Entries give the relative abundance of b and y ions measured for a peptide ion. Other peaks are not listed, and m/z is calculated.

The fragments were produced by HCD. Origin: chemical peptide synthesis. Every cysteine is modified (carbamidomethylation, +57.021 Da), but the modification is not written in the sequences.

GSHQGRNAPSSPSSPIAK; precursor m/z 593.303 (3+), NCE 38
145.0608 6 b2
147.1128 59 y1
218.1499 100 y2
282.1197 33 b3
312.1541 6 b6++
331.2340 9 y3
350.2054 13 y7++
369.1755 33 b7++
404.6941 47 b8++
410.1783 18 b4
428.2867 54 y4
453.2205 9 b9++
496.7365 21 b10++
515.3188 13 y5
540.2525 54 b11++
602.3508 19 y6
623.3008 31 b6
632.2949 24 b13++
675.8109 31 b14++
684.8651 30 y14++
699.4036 54 y7
737.3438 10 b7
748.8944 36 y15++
786.4356 17 y8
808.3809 31 b8
873.4677 22 y9
970.5204 24 y10
1079.4977 22 b11

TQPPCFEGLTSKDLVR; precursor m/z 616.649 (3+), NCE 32
175.1190 4 y1
230.1135 23 b2
274.1874 1 y2
315.7003 1 y5++
359.2163 2 y6++
387.2714 7 y3
409.7402 3 y7++
494.7929 2 y9++
502.2984 7 y4
630.3933 4 y5
632.8484 3 y11++
712.8638 9 y12++
717.4254 6 y6
761.3901 30 y13++
809.9165 100 y14++
818.4730 8 y7
931.5571 1 y8
988.5786 7 y9
1117.6212 3 y10
1264.6896 4 y11
1424.7202 1 y12

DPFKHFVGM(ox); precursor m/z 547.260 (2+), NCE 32
166.0532 50 y1
213.0870 14 b2
223.0747 80 y2
313.1583 1 b5++
322.1431 11 y3
360.1554 6 b3
367.6863 1 y6++
386.6925 7 b6++
436.2267 5 b7++
441.2206 13 y7++
464.7374 4 b8++
469.2115 7 y4
488.2504 5 b4
489.7469 100 y8++
606.2704 16 y5
625.3093 6 b5
734.3654 24 y6
772.3777 21 b6
871.4461 16 b7
881.4338 22 y7
928.4676 8 b8

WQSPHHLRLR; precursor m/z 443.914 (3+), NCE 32
175.1190 29 y1
279.1977 3 y4++
288.2030 6 y2
347.7272 4 y5++
416.2567 21 y6++
444.3041 100 y3
464.7830 16 y7++
508.2990 30 y8++
572.3283 18 y9++
831.5060 9 y6

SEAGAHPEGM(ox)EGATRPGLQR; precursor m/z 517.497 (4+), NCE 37
175.1190 18 y1
217.0819 64 b2
285.6715 3 y5++
288.1190 3 b3
363.7221 2 y6++
414.2459 2 y7++
449.7645 5 y8++
478.2752 36 y9++
505.5842 10 y14+++
542.7965 12 y10++
551.2705 13 y15+++
570.3358 26 y5
593.9567 5 y17+++
616.3142 2 y11++
617.6357 36 y18+++
644.8250 12 y12++
709.3463 9 y13++
757.8726 100 y14++
826.4021 3 y15++